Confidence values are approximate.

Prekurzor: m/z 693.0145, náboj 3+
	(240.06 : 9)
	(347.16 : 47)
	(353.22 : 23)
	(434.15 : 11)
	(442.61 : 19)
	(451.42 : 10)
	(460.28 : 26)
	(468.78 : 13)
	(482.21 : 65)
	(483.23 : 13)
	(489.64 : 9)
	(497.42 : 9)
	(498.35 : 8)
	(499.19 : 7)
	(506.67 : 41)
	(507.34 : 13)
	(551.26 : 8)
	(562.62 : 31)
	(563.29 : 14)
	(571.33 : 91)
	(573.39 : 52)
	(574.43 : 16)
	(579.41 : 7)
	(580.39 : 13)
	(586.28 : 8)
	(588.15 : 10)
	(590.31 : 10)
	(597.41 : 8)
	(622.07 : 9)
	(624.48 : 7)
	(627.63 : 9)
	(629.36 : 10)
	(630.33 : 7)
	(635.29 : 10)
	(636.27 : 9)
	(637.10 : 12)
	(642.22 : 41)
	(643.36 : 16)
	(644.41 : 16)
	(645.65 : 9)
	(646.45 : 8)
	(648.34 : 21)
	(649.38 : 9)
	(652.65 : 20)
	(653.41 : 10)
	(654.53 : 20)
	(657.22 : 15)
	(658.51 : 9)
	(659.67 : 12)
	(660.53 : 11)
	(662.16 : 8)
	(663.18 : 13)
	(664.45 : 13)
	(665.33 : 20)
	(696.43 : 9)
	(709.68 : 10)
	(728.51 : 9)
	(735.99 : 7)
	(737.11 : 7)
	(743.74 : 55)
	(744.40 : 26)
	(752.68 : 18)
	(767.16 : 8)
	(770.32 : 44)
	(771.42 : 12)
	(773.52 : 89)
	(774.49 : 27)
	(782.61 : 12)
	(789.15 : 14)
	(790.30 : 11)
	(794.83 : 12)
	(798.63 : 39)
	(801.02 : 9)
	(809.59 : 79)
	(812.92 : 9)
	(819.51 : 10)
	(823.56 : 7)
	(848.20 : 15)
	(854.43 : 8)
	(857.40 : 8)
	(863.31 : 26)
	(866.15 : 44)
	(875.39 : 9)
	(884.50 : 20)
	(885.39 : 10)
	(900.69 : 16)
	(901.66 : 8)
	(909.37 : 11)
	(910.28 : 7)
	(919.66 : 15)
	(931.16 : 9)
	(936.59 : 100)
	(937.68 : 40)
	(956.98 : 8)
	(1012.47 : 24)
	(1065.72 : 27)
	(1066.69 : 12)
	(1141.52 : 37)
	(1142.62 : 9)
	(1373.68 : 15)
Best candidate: QEIE[Dehydrated]C[Carbamidomethyl]QNQEYSLLLSIK, probability 40%; QE[Dehydrated]IEC[Carbamidomethyl]QNQEYSLLLSIK, probability 20%; QEIEC[Carbamidomethyl]QNQE[Dehydrated]YSLLLSIK, probability 5%
The site of the modification is ambiguous.
Peak assignments under the best match: 936.59 (y8); 571.33 (b9++); 773.52 (y7); 809.59 (b13++); 482.21 (b4); 743.74 (b12-H2O++); 573.39 (y5); 347.16 (y3); 866.15 (b14++); 770.32 (b6); 506.67 (b8++); 642.22 (b5); 937.68 (y8 13C); 798.63 (y13++); 1141.52 (b9); 774.49 (y7 13C); 1065.72 (y9); 460.28 (y4); 1012.47 (b8); 353.22 (b3-H2O); 884.50 (b7); 654.53 (y11++); 574.43 (y5 13C); 643.36 (b5 13C); 468.78 (y8++); 483.23 (b4 13C); 771.42 (b6 13C); 1066.69 (y9 13C); 909.37 (b15++); 885.39 (b7 13C); 696.43 (b11++); 240.06 (b2-H2O); 1142.62 (b9 13C); 956.98 (b16-H2O++); 597.41 (y10++)

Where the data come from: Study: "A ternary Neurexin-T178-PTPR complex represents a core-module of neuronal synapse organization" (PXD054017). The study's record names Mus musculus and Rattus norvegicus. Recorded for this sample: material: brain membrane fraction; genotype: HA-CBLN1 knock-in; treatment: affinity purification with anti-HA-CBLN1; method: Orbitrap Elite, CID top10. The enzyme used for digestion was trypsin. Expect fragment mass errors of up to 0.5 m/z.